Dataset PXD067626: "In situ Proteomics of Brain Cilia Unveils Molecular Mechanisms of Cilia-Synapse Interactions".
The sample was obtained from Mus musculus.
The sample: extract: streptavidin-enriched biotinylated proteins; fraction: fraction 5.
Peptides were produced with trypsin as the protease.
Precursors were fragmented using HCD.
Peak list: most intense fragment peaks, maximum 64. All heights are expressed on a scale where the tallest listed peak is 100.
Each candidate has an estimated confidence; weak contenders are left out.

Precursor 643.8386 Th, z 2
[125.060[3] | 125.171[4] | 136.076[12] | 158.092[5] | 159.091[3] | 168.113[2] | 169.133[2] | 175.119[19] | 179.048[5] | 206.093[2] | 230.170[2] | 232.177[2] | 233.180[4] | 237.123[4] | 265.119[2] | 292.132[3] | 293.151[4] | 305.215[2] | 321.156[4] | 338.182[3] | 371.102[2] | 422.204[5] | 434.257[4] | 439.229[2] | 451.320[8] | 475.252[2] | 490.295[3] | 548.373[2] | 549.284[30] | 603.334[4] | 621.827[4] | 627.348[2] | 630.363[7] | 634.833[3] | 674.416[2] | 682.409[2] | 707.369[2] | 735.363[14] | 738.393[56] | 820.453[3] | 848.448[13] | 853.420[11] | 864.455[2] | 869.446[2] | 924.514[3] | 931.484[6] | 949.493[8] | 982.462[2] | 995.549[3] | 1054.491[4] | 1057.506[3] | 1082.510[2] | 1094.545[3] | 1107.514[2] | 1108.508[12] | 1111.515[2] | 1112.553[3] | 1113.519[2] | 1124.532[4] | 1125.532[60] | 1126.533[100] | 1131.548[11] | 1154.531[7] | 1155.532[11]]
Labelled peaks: {"175.119": "y1", "338.182": "y2", "439.229": "y3", "738.393": "y5", "853.420": "y6", "434.257": "b1", "549.284": "b2", "735.363": "b3", "848.448": "b4", "949.493": "b5", "1112.553": "b6", "158.092": "y1-NH3", "321.156": "y2-NH3", "422.204": "y3-NH3", "931.484": "b5-H2O", "1094.545": "b6-H2O", "707.369": "a3", "820.453": "a4", "634.833": "prec-H2O 2+", "237.123": "TY-CO internal", "265.119": "TY internal", "136.076": "immonium Y", "159.091": "immonium W", "305.215": "whole tag"}
Proposed peptides:
#1 (+304.21)-EDWITYR | near certain, 99%
Mods: a TMTpro tag on the N-terminus
Monoisotopic mass: 1285.6627 Da
Error: -0.1 ppm
Intensity explained: 42%
Bonds covered: 6 of 6
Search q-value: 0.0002
Organism: Mus musculus
Order not shown by the fragments: none